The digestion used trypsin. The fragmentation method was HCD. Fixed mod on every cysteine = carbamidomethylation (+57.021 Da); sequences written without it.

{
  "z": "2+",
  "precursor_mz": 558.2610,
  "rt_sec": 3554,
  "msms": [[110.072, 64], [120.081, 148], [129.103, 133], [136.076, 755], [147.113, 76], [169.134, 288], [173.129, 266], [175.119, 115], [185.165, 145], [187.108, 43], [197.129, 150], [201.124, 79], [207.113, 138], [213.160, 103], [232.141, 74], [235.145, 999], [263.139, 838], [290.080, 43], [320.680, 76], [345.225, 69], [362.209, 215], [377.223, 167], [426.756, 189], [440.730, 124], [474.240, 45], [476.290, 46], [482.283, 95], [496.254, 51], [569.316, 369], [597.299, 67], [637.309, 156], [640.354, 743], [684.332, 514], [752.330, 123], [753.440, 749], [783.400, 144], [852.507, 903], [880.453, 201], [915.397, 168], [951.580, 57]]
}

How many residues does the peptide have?
A total of 9 residues.

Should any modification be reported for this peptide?
No modifications to list.

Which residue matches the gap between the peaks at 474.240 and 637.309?
The gap is 163.069, which matches tyrosine (Y), residue mass 163.063.

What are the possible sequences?
* SLYDYANNR - 99%

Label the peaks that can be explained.
136.08: imm Y, 173.13: a2, 175.12: y1, 201.12: b2, 474.24: y4, 637.31: y5, 752.33: y6, 915.40: y7

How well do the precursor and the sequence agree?
Calculation gives m/z 558.2594, hence an error of +2.8 ppm.